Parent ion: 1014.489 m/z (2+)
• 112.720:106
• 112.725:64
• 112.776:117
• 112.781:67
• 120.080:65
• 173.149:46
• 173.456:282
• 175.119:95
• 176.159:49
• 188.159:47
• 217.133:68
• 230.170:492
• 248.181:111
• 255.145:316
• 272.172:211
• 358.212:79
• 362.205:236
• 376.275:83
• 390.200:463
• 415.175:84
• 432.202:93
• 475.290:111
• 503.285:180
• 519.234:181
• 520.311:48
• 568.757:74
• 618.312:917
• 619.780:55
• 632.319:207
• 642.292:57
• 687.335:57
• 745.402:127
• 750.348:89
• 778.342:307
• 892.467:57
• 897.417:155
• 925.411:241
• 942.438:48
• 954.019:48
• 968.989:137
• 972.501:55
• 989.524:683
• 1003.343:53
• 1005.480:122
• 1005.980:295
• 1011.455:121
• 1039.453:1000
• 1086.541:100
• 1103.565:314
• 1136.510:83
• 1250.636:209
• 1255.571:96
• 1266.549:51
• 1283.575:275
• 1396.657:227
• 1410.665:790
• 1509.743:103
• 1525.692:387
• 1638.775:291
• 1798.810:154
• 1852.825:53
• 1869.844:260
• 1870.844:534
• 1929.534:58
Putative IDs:
- (tmt)-C(cam)LDC(cam)FNPFLLSC(cam)PR [99%]
Chemical formula: C86[13C]4H139N22[15N]O24S3
Matched intensity: 79%
Source protein: Phospholipase A1 member A (PLA1A, Q53H76)
Protein positions: 293-306
Organism: Homo sapiens
Observed mass: 2026.963 Da
Peak identities:
• 112.720:106 <n/a>
• 112.725:64 <n/a>
• 112.776:117 <n/a>
• 112.781:67 <n/a>
• 120.080:65 <Imm-F>
• 173.149:46 <n/a>
• 173.456:282 <n/a>
• 175.119:95 <y1>
• 176.159:49 <n/a>
• 188.159:47 <n/a>
• 217.133:68 <n/a>
• 230.170:492 <tag ion>
• 248.181:111 <n/a>
• 255.145:316 <y2-NH3>
• 272.172:211 <y2>
• 358.212:79 <int PFL>
• 362.205:236 <a1>
• 376.275:83 <n/a>
• 390.200:463 <b1>
• 415.175:84 <y3-NH3>
• 432.202:93 <y3>
• 475.290:111 <a2>
• 503.285:180 <b2>
• 519.234:181 <y4>
• 520.311:48 <n/a>
• 568.757:74 <n/a>
• 618.312:917 <b3>
• 619.780:55 <n/a>
• 632.319:207 <y5>
• 642.292:57 <n/a>
• 687.335:57 <n/a>
• 745.402:127 <y6>
• 750.348:89 <a4>
• 778.342:307 <b4>
• 892.467:57 <y7>
• 897.417:155 <a5>
• 925.411:241 <b5>
• 942.438:48 <n/a>
• 954.019:48 <n/a>
• 968.989:137 <n/a>
• 972.501:55 <y8-NH3>
• 989.524:683 <y8>
• 1003.343:53 <n/a>
• 1005.480:122 <precursor-H2O++>
• 1005.980:295 <precursor-NH3++>
• 1011.455:121 <a6>
• 1039.453:1000 <b6>
• 1086.541:100 <y9-NH3>
• 1103.565:314 <y9>
• 1136.510:83 <b7>
• 1250.636:209 <y10>
• 1255.571:96 <a8>
• 1266.549:51 <b8-NH3>
• 1283.575:275 <b8>
• 1396.657:227 <b9>
• 1410.665:790 <y11>
• 1509.743:103 <b10>
• 1525.692:387 <y12>
• 1638.775:291 <y13>
• 1798.810:154 <n/a>
• 1852.825:53 <n/a>
• 1869.844:260 <n/a>
• 1870.844:534 <n/a>
• 1929.534:58 <n/a>

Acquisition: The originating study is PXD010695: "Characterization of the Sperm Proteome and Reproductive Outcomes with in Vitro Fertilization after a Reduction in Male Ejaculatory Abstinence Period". The sample was obtained from Homo sapiens. The sample: material: sperm from semen; clinical group: normal. Peptides were produced with trypsin as the protease. The measurements used Orbitrap Fusion as the mass spectrometer and HCD for fragmentation.